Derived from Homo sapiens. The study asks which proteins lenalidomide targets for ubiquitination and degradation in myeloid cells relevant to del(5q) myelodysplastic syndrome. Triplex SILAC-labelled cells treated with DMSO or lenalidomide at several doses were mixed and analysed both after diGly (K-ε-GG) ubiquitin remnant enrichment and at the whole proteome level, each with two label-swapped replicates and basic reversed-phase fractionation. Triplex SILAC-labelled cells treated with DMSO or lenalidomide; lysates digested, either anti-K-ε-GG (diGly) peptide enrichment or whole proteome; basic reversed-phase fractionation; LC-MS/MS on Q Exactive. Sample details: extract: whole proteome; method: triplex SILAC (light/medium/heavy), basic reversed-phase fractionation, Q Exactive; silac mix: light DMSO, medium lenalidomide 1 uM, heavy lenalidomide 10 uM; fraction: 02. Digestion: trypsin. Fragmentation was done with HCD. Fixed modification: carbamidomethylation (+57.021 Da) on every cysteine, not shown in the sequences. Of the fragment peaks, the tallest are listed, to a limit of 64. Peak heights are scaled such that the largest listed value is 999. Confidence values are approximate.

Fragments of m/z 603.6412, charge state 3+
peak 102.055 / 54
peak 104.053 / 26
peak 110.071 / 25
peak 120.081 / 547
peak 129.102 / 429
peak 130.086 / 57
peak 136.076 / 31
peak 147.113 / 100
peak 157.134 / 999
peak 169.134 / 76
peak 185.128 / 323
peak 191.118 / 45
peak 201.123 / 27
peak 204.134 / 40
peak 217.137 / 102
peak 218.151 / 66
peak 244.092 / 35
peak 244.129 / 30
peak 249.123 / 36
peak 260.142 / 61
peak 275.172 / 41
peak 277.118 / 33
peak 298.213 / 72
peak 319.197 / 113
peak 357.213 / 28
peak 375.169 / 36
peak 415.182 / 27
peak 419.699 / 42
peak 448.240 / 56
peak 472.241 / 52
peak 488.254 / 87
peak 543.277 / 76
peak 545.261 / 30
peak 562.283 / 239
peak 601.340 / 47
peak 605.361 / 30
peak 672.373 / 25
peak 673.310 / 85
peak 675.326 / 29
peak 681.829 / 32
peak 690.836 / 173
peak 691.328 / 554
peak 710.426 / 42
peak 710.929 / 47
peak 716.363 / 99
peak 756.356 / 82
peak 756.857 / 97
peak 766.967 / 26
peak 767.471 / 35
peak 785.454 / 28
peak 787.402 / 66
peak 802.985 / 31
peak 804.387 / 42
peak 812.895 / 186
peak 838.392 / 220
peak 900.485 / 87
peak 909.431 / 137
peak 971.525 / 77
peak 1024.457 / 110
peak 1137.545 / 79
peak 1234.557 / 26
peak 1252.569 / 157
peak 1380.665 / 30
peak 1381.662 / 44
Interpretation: AILMKDLDAFENETAK (0.99)
Modified residues: none
Calculated mass: 1807.9026 Da
Error: -0.5 ppm
Intensity explained: 87%
Bonds covered: 14 of 15
Species: Homo sapiens
Residues the ladder does not order: A1-I2
Assigned peaks:
- 157.134: a2
- 691.328: y6
- 120.081: Imm-F
- 129.102: y1-H2O
- 185.128: b2
- 562.283: y5
- 838.392: y7
- 812.895: y14++
- 690.836: y12++
- 1252.569: y11
- 909.431: y8
- 319.197: y3
- 1024.457: y9
- 147.113: y1
- 756.857: y13++ 13C
- 488.254: internal LMKD
- 900.485: b8
- 673.310: y6-H2O
- 756.356: y13++
- 1137.545: y10
- 971.525: b9
- 298.213: b3
- 218.151: y2
- 260.142: internal MK
- 130.086: y1-NH3
- 448.240: y4
- 102.055: Imm-E
- 472.241: internal KDLD
- 1381.662: y12 13C
- 804.387: y14-NH3++
- 419.699: y7++
- 375.169: internal MKD
- 249.123: internal FE-CO
- 244.092: internal EN
- 277.118: internal FE
- 681.829: y12-H2O++
- 1380.665: y12
- 545.261: y5-NH3
- 244.129: internal KD
- 357.213: internal KDL
- 785.454: b7
- 201.123: y2-NH3
- 415.182: internal DLDA
- 1234.557: y11-H2O
- 104.053: Imm-M
- 672.373: b6